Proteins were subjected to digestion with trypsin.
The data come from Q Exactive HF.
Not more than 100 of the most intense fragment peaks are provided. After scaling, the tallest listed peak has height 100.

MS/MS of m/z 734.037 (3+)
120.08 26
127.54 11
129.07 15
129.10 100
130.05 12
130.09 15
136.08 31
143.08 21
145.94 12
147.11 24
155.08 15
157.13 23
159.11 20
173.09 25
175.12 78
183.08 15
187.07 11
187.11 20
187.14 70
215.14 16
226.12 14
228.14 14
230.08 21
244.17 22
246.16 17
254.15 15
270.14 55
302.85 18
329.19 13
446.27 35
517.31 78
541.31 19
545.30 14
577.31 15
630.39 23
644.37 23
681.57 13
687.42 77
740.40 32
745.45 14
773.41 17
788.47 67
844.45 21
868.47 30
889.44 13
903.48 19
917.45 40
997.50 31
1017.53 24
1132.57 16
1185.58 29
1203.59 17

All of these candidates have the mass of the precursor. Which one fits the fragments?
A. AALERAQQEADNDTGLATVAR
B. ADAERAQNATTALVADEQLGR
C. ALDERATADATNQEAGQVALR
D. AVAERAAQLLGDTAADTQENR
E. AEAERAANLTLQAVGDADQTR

Choose A, AALERAQQEADNDTGLATVAR. A count of matched b and y ions gives 16 for A, 2 for B, 1 for C, 1 for D and 1 for E.

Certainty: 99%
Annotation: 517.31 y5, 175.12 y1, 687.42 y7, 788.47 y8, 446.27 y4, 740.40 b7, 997.50 b9, 868.47 b8, 1185.58 y12-H2O, 173.09 int(AT), 1017.53 y10, 630.39 y6, 230.08 int(DN), 143.08 b2, 541.31 b5, 903.48 y9, 246.16 y2, 1203.59 y12, 1132.57 y11, 155.08 int(AT-H2O), 187.07 int(AD)